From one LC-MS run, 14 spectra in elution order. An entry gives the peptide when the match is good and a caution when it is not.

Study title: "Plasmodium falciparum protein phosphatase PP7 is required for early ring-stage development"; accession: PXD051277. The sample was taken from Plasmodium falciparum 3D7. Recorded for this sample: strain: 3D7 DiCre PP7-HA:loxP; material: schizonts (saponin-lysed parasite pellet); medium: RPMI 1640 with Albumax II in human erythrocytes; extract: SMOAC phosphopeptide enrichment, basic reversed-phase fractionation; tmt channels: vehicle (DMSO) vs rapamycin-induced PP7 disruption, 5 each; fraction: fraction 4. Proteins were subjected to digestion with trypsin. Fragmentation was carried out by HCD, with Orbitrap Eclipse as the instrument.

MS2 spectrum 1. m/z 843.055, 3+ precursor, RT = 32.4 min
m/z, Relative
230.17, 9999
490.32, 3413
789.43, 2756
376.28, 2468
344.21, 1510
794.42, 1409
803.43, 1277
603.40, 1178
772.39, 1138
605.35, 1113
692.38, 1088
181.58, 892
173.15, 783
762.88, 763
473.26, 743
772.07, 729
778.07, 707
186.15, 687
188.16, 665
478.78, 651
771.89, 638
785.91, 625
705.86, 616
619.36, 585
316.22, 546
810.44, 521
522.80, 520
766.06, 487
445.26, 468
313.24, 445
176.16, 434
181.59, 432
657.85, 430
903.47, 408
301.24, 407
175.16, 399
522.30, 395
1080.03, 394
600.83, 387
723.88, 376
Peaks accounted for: {"cleaved tag": 230.17, "a(1)": 316.22, "b(1)": 344.21, "y(1)": 376.28, "a(2)": 445.26, "b(2)": 473.26, "b(5)-H3PO4++": 478.78, "y(2)": 490.32, "b(6)-H3PO4++": 522.30, "b(6)-H3PO4++ isotope": 522.80, "y(3)": 605.35, "y(4)": 692.38, "y(5)": 789.43, "y(6)": 903.47}
Assignment: [TMT6plex]-NEK[TMT6plex]GS[Phospho]SSS[Phospho]NNNPSDNK[TMT6plex] via the M+1 peak - uncertain, 40%; else [TMT6plex]-NEK[TMT6plex]GS[Phospho]SS[Phospho]SNNNPSDNK[TMT6plex] via the M+1 peak - uncertain, 40%; else [TMT6plex]-NEK[TMT6plex]GS[Phospho]S[Phospho]SSNNNPSDNK[TMT6plex] via the M+1 peak - outside chance, 5%
The site of the modification is ambiguous.
From protein: Uncharacterized protein (PF3D7_1121100, Q8IIF6)

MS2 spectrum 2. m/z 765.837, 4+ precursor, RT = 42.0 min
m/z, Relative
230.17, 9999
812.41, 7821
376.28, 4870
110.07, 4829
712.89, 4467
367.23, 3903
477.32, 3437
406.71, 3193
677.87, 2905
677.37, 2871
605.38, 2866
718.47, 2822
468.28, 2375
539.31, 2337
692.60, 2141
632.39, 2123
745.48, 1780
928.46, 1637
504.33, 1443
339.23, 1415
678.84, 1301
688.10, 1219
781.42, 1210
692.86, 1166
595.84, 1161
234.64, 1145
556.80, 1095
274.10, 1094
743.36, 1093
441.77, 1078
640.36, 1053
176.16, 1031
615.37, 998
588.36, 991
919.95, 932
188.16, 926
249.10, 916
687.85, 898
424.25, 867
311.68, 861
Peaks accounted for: {"immonium H": 110.07, "cleaved tag": 230.17, "b(2)++": 234.64, "internal-TGD": 274.10, "b(4)-H2O++": 311.68, "a(1)": 339.23, "b(1)": 367.23, "y(1)": 376.28, "b(6)++": 406.71, "b(2)": 468.28, "y(2)": 477.32, "b(3)": 539.31, "y(3)-NH3": 588.36, "y(8)++": 595.84, "y(3)": 605.38, "b(4)": 640.36, "y(9)++": 677.37, "y(9)++ isotope": 677.87, "y(10)++": 712.89, "y(4)": 718.47, "y(11)++": 781.42, "b(6)": 812.41}
Assignment: [TMT6plex]-HTATGDVS[Phospho]S[Phospho]SS[Phospho]HAYSRNDIQTK[TMT6plex] - outside chance, 25%; else [TMT6plex]-HTATGDVS[Phospho]S[Phospho]S[Phospho]SHAYSRNDIQTK[TMT6plex] - outside chance, 25%; else [TMT6plex]-HTATGDVSS[Phospho]S[Phospho]S[Phospho]HAYSRNDIQTK[TMT6plex] - outside chance, 20%; else [TMT6plex]-HTATGDVS[Phospho]SS[Phospho]S[Phospho]HAYSRNDIQTK[TMT6plex] - outside chance, 20%
The site of the modification is ambiguous.
From protein: Adenylyl cyclase beta (PF3D7_0802600, C0H4R1)

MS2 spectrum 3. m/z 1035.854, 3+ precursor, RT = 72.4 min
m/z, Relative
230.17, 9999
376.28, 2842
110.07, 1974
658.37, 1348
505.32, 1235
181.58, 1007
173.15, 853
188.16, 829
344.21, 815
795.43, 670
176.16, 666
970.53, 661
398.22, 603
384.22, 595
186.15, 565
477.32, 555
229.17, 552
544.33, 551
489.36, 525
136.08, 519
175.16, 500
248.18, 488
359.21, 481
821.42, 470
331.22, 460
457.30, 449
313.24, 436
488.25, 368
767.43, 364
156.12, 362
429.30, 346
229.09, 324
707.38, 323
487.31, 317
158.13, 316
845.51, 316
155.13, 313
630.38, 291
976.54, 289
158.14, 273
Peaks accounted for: {"immonium Y": 136.08, "cleaved tag": 230.17, "a(1)": 331.22, "b(1)": 359.21, "y(1)": 376.28, "y(2)-H2O": 487.31, "b(2)": 488.25, "y(2)": 505.32, "y(4)": 707.38, "y(5)": 821.42, "b(3)": 845.51}
Assignment: [TMT6plex]-EEK[TMT6plex]YS[Phospho]K[TMT6plex]ES[Phospho]INNINSDEK[TMT6plex] via the M+2 peak - uncertain, 45%; else [TMT6plex]-EEK[TMT6plex]Y[Phospho]SK[TMT6plex]ES[Phospho]INNINSDEK[TMT6plex] via the M+2 peak - outside chance, 25%; else [TMT6plex]-EEK[TMT6plex]Y[Phospho]S[Phospho]K[TMT6plex]ESINNINSDEK[TMT6plex] via the M+2 peak - outside chance, 20%
The site of the modification is ambiguous.
From protein: Oocyst rupture protein 1, putative (PF3D7_1146600, Q8IHQ2)

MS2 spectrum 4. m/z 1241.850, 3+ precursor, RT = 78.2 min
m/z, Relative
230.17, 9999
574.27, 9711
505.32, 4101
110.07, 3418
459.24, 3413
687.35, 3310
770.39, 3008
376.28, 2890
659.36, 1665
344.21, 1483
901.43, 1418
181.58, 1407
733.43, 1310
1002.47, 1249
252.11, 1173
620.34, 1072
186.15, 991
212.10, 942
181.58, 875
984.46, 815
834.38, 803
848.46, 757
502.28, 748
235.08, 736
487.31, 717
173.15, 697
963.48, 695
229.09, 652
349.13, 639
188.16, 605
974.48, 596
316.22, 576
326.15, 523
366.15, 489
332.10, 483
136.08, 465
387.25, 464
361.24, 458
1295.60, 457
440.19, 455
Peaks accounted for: {"immonium H": 110.07, "internal-PN": 212.10, "internal-NN": 229.09, "cleaved tag": 230.17, "internal-NH": 252.11, "a(1)": 316.22, "internal-PNN": 326.15, "b(1)": 344.21, "internal-NNH": 366.15, "y(1)": 376.28, "internal-PNNN": 440.19, "b(2)": 459.24, "y(2)-H2O": 487.31, "y(2)": 505.32, "b(3)": 574.27, "y(3)": 620.34, "a(4)": 659.36, "b(4)": 687.35, "y(4)": 733.43, "b(5)-CH4SO": 770.39, "b(5)": 834.38, "y(5)": 848.46, "b(6)-CH4SO": 901.43, "y(6)": 963.48}
Assignment: [TMT6plex]-NDDIM[Oxidation]MT[Phospho]PNNNHNNNTEDFSDDDLDEK[TMT6plex] via the M+2 peak - favoured, 70%; else [TMT6plex]-NDDIM[Oxidation]MTPNNNHNNNTEDFS[Phospho]DDDLDEK[TMT6plex] via the M+2 peak - outside chance, 10%; else [TMT6plex]-NDDIM[Oxidation]MTPNNNHNNNT[Phospho]EDFSDDDLDEK[TMT6plex] via the M+2 peak - outside chance, 5%
The site of the modification is ambiguous.
From protein: Transportin (PF3D7_0627700, C6KTB3)

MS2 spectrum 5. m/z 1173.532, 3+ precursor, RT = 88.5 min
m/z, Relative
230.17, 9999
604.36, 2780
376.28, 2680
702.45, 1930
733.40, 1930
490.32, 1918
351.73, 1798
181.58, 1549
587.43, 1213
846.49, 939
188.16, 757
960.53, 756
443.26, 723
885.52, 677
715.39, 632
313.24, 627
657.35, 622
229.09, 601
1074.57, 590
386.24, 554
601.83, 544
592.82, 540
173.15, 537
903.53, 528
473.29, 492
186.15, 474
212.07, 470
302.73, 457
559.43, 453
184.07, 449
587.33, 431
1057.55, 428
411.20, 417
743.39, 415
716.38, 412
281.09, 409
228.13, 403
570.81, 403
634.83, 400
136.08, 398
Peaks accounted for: {"internal-LN": 228.13, "internal-NN": 229.09, "cleaved tag": 230.17, "internal-S[Phospho]L": 281.09, "b(2)++": 351.73, "y(1)": 376.28, "b(3)-H3PO4++": 386.24, "b(4)-H3PO4++": 443.26, "y(2)-NH3": 473.29, "y(2)": 490.32, "a(1)": 559.43, "y(3)-NH3": 587.33, "b(1)": 587.43, "b(7)-H3PO4++": 601.83, "y(3)": 604.36, "b(2)": 702.45, "y(4)-H2O": 715.39, "y(4)-NH3": 716.38, "y(4)": 733.40, "y(5)": 846.49, "b(4)-H3PO4": 885.52, "y(6)": 960.53, "y(7)-NH3": 1057.55, "y(7)": 1074.57}
Assignment: [TMT6plex]-K[TMT6plex]DS[Phospho]NTSEQLNNS[Phospho]NNS[Phospho]LNNLENNK[TMT6plex] - uncertain, 50%; else [TMT6plex]-K[TMT6plex]DS[Phospho]NTS[Phospho]EQLNNS[Phospho]NNSLNNLENNK[TMT6plex] - outside chance, 10%; else [TMT6plex]-K[TMT6plex]DS[Phospho]NTS[Phospho]EQLNNSNNS[Phospho]LNNLENNK[TMT6plex] - outside chance, 10%; else [TMT6plex]-K[TMT6plex]DSNTS[Phospho]EQLNNS[Phospho]NNS[Phospho]LNNLENNK[TMT6plex] - outside chance, 10%; else other - outside chance, 20%
The site of the modification is ambiguous.

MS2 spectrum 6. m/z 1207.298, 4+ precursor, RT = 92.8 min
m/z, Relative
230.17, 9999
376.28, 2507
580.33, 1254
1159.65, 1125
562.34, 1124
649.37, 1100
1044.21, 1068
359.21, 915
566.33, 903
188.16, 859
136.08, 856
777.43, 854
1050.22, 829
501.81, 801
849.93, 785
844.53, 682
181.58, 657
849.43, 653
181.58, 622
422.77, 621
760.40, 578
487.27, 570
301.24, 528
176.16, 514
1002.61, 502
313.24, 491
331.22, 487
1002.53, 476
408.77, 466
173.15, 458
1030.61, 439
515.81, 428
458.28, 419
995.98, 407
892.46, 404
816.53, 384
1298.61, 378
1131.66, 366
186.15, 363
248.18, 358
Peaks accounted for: {"immonium Y": 136.08, "cleaved tag": 230.17, "a(1)": 331.22, "b(1)": 359.21, "y(1)": 376.28, "b(3)++": 422.77, "b(2)": 487.27, "b(4)++": 515.81, "y(3)": 562.34, "b(5)++": 580.33, "y(4)": 649.37, "y(5)-NH3": 760.40, "y(5)": 777.43, "a(3)": 816.53, "b(3)": 844.53, "b(10)-H3PO4++": 849.43, "b(10)-H3PO4++ isotope": 849.93, "y(6)": 892.46, "a(4)": 1002.61, "b(4)": 1030.61, "a(5)": 1131.66, "b(5)": 1159.65, "y(9)": 1298.61}
Assignment: [TMT6plex]-EQK[TMT6plex]WEPS[Phospho]EENYEPAS[Phospho]EK[TMT6plex]C[Carbamidomethyl]ETLDENYDQSGEK[TMT6plex] via the M+1 peak - outside chance, 35%; else [TMT6plex]-EQK[TMT6plex]WEPS[Phospho]EENYEPASEK[TMT6plex]C[Carbamidomethyl]ET[Phospho]LDENYDQSGEK[TMT6plex] via the M+1 peak - outside chance, 25%; else [TMT6plex]-EQK[TMT6plex]WEPS[Phospho]EENY[Phospho]EPASEK[TMT6plex]C[Carbamidomethyl]ETLDENYDQSGEK[TMT6plex] via the M+1 peak - outside chance, 20%; else other - outside chance, 20%
The site of the modification is ambiguous.

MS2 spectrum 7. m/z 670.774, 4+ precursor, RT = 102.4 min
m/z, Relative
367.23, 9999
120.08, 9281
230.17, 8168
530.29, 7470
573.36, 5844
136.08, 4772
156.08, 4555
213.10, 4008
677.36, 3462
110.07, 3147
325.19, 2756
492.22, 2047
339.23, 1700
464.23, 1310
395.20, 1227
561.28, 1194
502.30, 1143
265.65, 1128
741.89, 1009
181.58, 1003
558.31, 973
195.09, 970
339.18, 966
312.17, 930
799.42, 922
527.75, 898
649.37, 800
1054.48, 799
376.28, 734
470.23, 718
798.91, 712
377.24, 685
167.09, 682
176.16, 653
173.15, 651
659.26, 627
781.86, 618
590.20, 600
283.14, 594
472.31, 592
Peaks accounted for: {"immonium H": 110.07, "immonium F": 120.08, "immonium Y": 136.08, "y(1)": 156.08, "y(2)-H2O": 195.09, "y(2)": 213.10, "cleaved tag": 230.17, "b(2)++": 265.65, "y(3)": 312.17, "b(3)++": 339.18, "a(1)": 339.23, "b(1)": 367.23, "y(4)-H3PO4": 395.20, "b(5)++": 470.23, "internal-K[TMT6plex]N": 472.31, "a(2)": 502.30, "b(6)++": 527.75, "b(2)": 530.29, "a(3)": 649.37, "y(6)-H3PO4": 659.26, "b(3)": 677.36, "b(8)++": 741.89, "b(9)++": 798.91, "b(9)++ isotope": 799.42, "b(6)": 1054.48}
Assignment: [TMT6plex]-HYFFDDAK[TMT6plex]NS[Phospho]C[Carbamidomethyl]PS[Phospho]T[Phospho]VGH - secure, 98%
Formula: C103[13C]8H163N26[15N]2O41P3S
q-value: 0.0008
From protein: Uncharacterized protein (PF3D7_1105300, Q8IIU9)

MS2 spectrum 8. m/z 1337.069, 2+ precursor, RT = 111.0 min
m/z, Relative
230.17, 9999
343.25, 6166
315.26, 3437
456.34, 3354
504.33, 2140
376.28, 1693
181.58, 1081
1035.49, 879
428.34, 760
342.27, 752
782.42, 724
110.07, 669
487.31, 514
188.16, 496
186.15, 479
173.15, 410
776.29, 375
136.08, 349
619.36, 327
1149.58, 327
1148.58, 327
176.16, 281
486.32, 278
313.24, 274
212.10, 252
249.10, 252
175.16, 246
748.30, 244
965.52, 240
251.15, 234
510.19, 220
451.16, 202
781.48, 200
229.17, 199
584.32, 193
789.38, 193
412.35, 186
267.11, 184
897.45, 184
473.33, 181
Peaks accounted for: none
Assignment: no peptide assigned

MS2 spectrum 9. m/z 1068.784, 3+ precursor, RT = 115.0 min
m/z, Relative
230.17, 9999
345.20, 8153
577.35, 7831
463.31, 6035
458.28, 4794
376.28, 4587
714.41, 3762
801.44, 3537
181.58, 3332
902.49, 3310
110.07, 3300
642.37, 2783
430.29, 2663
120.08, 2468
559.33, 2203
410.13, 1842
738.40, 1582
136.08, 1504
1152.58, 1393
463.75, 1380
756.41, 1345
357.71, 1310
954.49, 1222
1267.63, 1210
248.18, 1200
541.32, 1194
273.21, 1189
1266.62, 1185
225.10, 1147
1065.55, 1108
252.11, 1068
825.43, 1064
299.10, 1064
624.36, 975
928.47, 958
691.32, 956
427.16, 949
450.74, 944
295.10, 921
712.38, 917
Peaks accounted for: {"immonium H": 110.07, "immonium F": 120.08, "immonium Y": 136.08, "internal-SH": 225.10, "cleaved tag": 230.17, "internal-HN": 252.11, "b(1)": 345.20, "y(4)++": 357.71, "y(1)": 376.28, "a(2)": 430.29, "b(2)": 458.28, "y(2)": 463.31, "b(3)-H2O": 541.32, "b(3)": 559.33, "y(3)": 577.35, "b(4)-H3PO4": 642.37, "y(4)": 714.41, "b(5)-H3PO4": 756.41, "y(5)": 801.44, "y(6)": 902.49, "y(7)": 1065.55, "y(8)": 1152.58, "y(9)": 1266.62, "y(9) isotope": 1267.63}
Assignment: [TMT6plex]-DITT[Phospho]NS[Phospho]FQS[Phospho]NDFVNSYTSHNSK[TMT6plex] - probable, 85%; else other - outside chance, 15%
Formula: C122[13C]8H199N32[15N]2O54P3
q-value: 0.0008
From protein: Oocyst rupture protein 2, putative (PF3D7_1439500, Q8IL74)

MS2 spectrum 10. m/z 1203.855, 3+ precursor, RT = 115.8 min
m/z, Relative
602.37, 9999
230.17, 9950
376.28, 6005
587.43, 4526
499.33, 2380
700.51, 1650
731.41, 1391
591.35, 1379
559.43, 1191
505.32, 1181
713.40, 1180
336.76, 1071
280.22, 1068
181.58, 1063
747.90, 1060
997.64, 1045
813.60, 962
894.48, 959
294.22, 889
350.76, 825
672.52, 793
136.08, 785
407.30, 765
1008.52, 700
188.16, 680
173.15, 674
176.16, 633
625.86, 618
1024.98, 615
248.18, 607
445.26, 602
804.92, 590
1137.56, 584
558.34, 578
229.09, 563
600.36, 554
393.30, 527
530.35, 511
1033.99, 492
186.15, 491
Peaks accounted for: none
Assignment: not identified

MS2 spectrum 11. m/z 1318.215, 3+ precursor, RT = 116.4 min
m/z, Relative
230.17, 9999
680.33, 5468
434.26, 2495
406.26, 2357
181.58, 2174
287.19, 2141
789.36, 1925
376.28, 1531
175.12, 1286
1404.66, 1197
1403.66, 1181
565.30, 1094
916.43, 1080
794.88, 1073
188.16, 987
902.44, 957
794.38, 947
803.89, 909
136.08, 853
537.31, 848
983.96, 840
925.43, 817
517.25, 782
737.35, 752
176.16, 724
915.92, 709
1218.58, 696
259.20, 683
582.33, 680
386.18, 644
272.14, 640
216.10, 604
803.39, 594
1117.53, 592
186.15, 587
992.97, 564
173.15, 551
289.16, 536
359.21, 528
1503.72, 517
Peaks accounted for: {"immonium Y": 136.08, "y(1)": 175.12, "internal-TN": 216.10, "cleaved tag": 230.17, "a(1)": 259.20, "y(2)-NH3": 272.14, "b(1)": 287.19, "y(2)": 289.16, "y(3)-NH3": 386.18, "a(2)": 406.26, "b(2)": 434.26, "y(4)": 517.25, "a(3)": 537.31, "b(3)": 565.30, "b(4)": 680.33, "b(5)": 737.35, "y(7)": 789.36, "y(8)": 902.44, "y(10)": 1117.53, "y(11)": 1218.58, "y(13)": 1403.66, "y(13) isotope": 1404.66}
Assignment: [TMT6plex]-GFMDGS[Phospho]S[Phospho]K[TMT6plex]GS[Phospho]NDENYYVGQTNTIGNTNNNR - outside chance, 15%; else [TMT6plex]-GFMDGS[Phospho]SK[TMT6plex]GS[Phospho]NDENY[Phospho]YVGQTNTIGNTNNNR - outside chance, 10%; else [TMT6plex]-GFMDGS[Phospho]S[Phospho]K[TMT6plex]GSNDENY[Phospho]YVGQTNTIGNTNNNR - outside chance, 10%; else [TMT6plex]-GFMDGSS[Phospho]K[TMT6plex]GS[Phospho]NDENY[Phospho]YVGQTNTIGNTNNNR - outside chance, 10%; else other - uncertain, 55%
The site of the modification is ambiguous.

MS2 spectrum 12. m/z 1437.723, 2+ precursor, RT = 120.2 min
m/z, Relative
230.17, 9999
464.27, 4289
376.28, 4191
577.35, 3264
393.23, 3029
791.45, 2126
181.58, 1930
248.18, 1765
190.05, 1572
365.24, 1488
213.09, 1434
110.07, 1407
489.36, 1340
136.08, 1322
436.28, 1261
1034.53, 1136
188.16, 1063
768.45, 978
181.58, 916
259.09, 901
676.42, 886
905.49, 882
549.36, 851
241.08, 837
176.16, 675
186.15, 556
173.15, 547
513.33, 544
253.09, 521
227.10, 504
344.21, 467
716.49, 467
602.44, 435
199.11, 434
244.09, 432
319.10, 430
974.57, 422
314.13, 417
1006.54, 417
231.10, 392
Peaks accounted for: {"immonium Y": 136.08, "cleaved tag": 230.17, "internal-EE-CO": 231.10, "internal-EE-H2O": 241.08, "internal-NE": 244.09, "internal-EE": 259.09, "a(1)": 365.24, "y(1)": 376.28, "b(1)": 393.23, "a(2)": 436.28, "b(2)": 464.27, "y(2)": 489.36, "a(3)": 549.36, "b(3)": 577.35, "y(3)": 602.44, "b(4)": 676.42, "y(4)": 716.49, "b(5)": 791.45, "b(6)": 905.49, "y(6)": 974.57, "a(7)": 1006.54, "b(7)": 1034.53}
Assignment: [TMT6plex]-YALVDNEVGNSNIS[Phospho]DEENIIK[TMT6plex] - uncertain, 60%; else [TMT6plex]-YALVDNEVGNS[Phospho]NISDEENIIK[TMT6plex] - outside chance, 30%
The site of the modification is ambiguous.
From protein: RNA-binding protein, putative (PF3D7_0605100, C6KSP9)

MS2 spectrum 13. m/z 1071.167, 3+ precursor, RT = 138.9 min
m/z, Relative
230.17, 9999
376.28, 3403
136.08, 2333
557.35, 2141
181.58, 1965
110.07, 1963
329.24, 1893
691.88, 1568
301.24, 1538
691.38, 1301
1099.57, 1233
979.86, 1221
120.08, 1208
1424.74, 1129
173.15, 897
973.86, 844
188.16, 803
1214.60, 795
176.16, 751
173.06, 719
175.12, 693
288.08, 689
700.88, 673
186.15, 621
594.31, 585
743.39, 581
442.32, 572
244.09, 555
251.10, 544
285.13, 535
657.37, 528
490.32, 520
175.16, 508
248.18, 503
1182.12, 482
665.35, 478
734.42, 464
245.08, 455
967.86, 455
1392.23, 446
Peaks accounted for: {"immonium H": 110.07, "immonium F": 120.08, "immonium Y": 136.08, "y(1)": 175.12, "cleaved tag": 230.17, "a(1)": 301.24, "b(1)": 329.24, "b(2)": 442.32, "b(3)": 557.35, "y(6)": 743.39, "y(9)": 1099.57}
Assignment: [TMT6plex]-VLDAS[Phospho]Y[Phospho]ISRNS[Phospho]IPINNLEGLHFNR - outside chance, 25%; else [TMT6plex]-VLDAS[Phospho]Y[Phospho]IS[Phospho]RNSIPINNLEGLHFNR - outside chance, 20%; else [TMT6plex]-VLDASY[Phospho]IS[Phospho]RNS[Phospho]IPINNLEGLHFNR - outside chance, 20%; else [TMT6plex]-VLDAS[Phospho]YIS[Phospho]RNS[Phospho]IPINNLEGLHFNR - outside chance, 20%; else other - outside chance, 15%
The site of the modification is ambiguous.
From protein: Rad21/Rec8-like protein N-terminal domain-containing protein (PF3D7_1440100, Q8IL69)

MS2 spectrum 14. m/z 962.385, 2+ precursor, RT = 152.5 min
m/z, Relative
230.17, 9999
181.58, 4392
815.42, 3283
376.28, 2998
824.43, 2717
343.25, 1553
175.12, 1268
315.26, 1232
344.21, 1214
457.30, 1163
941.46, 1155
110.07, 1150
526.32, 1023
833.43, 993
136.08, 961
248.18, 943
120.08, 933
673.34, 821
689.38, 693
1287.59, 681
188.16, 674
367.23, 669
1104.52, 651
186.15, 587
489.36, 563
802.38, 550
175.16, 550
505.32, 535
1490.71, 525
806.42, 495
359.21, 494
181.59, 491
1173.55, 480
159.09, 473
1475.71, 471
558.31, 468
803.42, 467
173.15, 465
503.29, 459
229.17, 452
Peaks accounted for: {"immonium Y": 136.08, "immonium W": 159.09, "y(1)": 175.12, "cleaved tag": 230.17, "a(1)": 315.26, "b(1)": 343.25, "b(2)": 457.30, "y(5)": 503.29, "b(3)-H3PO4": 526.32, "y(6)": 689.38, "y(7)": 803.42}
Assignment: [TMT6plex]-INS[Phospho]Y[Phospho]SS[Phospho]NWGSALR - outside chance, 35%; else [TMT6plex]-INS[Phospho]Y[Phospho]S[Phospho]SNWGSALR - outside chance, 30%; else [TMT6plex]-INS[Phospho]YS[Phospho]S[Phospho]NWGSALR - outside chance, 20%; else [TMT6plex]-INSY[Phospho]S[Phospho]S[Phospho]NWGSALR - outside chance, 5%
The site of the modification is ambiguous.
From protein: Regulator of chromosome condensation, putative (PF3D7_0418600, Q8I1Q1)